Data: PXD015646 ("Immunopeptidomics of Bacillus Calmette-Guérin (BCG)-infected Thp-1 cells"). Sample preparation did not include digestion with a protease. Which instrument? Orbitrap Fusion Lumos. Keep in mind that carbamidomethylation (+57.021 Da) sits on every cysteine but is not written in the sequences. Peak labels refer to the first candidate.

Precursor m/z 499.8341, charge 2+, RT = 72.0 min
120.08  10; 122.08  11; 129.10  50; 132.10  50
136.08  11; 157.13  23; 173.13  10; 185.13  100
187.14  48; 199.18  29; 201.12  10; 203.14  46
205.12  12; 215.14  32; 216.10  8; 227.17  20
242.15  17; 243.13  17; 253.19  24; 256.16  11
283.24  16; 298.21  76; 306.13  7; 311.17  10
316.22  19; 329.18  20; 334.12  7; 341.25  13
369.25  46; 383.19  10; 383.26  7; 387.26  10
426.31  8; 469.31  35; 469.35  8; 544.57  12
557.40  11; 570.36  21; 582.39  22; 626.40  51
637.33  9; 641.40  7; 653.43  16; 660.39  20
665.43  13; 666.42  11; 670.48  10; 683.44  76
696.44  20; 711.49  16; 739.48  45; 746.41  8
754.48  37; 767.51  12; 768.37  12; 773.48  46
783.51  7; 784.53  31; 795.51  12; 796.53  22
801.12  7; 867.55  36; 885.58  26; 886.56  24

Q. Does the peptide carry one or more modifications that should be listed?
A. None.

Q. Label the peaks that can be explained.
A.
132.10,y1
203.14,y2
316.22,y3
557.40,y5
670.48,y6
784.53,y7
885.58,y8
215.14,b2
329.18,b3
570.36,b5
683.44,b6
796.53,b7
185.13,y2-H2O
298.21,y3-H2O
311.17,b3-H2O
665.43,b6-H2O
187.14,a2
426.31,KLIA internal
469.31,NLKL internal

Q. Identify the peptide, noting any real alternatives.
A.
1. ITNLKLIAL [secure]

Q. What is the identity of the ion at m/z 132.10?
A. Ion: y1. m/z: 132.10. Corresponds to the last residue (L), charge 1+.